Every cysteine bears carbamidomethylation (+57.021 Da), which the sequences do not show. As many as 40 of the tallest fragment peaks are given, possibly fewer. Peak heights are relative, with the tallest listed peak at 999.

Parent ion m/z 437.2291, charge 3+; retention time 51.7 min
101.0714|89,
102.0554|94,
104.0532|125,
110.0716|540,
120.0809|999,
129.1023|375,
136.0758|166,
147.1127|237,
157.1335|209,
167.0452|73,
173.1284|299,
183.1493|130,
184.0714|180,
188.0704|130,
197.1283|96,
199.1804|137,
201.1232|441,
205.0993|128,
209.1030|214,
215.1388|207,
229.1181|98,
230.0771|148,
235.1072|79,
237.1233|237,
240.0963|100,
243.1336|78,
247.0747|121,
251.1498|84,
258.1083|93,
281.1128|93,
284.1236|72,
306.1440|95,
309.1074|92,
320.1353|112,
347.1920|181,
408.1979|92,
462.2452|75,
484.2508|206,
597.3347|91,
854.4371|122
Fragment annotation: 147.1127 (y1), 347.1920 (y3), 484.2508 (y4), 597.3347 (y5), 854.4371 (y7), 230.0771 (b2), 129.1023 (y1-H2O), 101.0714 (imm Q), 102.0554 (imm E), 110.0716 (imm H)
Peptide: NDLLEQLHAEK
Conf.: secure
Chemical formula: C56H92N16O20; Calculated monoisotopic mass: 1308.6674 Da; Protein's organism: Saccharomyces cerevisiae; Measured neutral mass: 1308.665 Da

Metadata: Sample species: Saccharomyces cerevisiae. Conditions of this sample: medium: YPD. The peptides result from digestion with trypsin. MS instrument: Q Exactive HF.